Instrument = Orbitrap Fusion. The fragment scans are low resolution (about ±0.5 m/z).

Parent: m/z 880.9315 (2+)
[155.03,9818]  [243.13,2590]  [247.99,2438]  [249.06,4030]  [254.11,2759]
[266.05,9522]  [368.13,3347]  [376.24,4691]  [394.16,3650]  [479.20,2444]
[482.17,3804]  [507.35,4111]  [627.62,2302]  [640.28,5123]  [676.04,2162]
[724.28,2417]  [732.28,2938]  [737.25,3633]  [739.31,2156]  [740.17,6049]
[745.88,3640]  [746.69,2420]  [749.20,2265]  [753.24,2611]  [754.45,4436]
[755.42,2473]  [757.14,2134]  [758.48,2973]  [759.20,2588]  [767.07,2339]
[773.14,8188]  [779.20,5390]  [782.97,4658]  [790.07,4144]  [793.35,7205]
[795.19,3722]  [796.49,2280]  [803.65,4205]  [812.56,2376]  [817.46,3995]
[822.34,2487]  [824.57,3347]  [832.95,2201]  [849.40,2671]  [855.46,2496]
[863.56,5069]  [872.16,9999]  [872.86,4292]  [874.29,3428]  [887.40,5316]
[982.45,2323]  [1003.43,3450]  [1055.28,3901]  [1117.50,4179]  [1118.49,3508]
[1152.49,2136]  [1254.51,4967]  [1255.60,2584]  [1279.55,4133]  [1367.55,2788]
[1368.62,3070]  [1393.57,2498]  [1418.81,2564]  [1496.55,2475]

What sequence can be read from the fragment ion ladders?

The precursor appears at m/z 880.9315 with charge 2+; its neutral mass is 1759.848 Da.

Starting from water plus a proton (19.018), the y series reads from the C-terminus:
y ion 155.03: +136.01 = an open gap
y ion 254.11: +99.08 = V
y ion 368.13: +114.02 = N
y ion 482.17: +114.04 = N
y ion 874.29: +392.12 = an open gap
y ion 1003.43: +129.14 = E
y ion 1117.50: +114.07 = N
y ion 1254.51: +137.01 = H
y ion 1367.55: +113.04 = L/I
Delta mass, final y ion to intact peptide (MH+): 393.31 = an open gap

b ions in order from the N-terminus, measured from a proton (1.007):
b2 266.05: +265.04 = possibly H + K/Q
b3 394.16: +128.11 = K/Q
b4 507.35: +113.19 = L/I
b6 758.48: +251.13 = possibly H + N
b7 887.40: +128.92 = E
b ion 1279.55: +392.15 = an open gap
b ion 1393.57: +114.02 = N
Remainder from the last b ion to MH+ minus water: 349.28 = possibly W + Y

Putting the steps together: [gap 265.04](K/Q)LHNE[gap 392.15]NNV[gap 136.01]. This is not a full sequence. Any L could be I.

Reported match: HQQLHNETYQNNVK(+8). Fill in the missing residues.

265.04 = HQ (calculated 265.117)
392.15 = TYQ (calculated 392.170)
136.01 = K(+8) (calculated 136.109)
Total: 1759.848 Da calculated, 1759.848 Da from the precursor.

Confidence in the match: very high, 99%
Identified fragments: 155.03 y1, 254.11 y2, 368.13 y3, 482.17 y4, 874.29 y7, 1003.43 y8, 1117.50 y9, 1254.51 y10, 627.62 y10^2, 1367.55 y11, 812.56 y13^2, 266.05 b2, 394.16 b3, 507.35 b4, 758.48 b6, 887.40 b7, 1279.55 b10, 640.28 b10^2, 1393.57 b11, 754.45 b12^2, 739.31 y12-H2O^2, 247.99 b2-H2O, 249.06 b2-NH3, 479.20 a4, 872.16 p-H2O^2, 872.86 p-NH3^2, 1118.49 y9+i, 1255.60 y10+i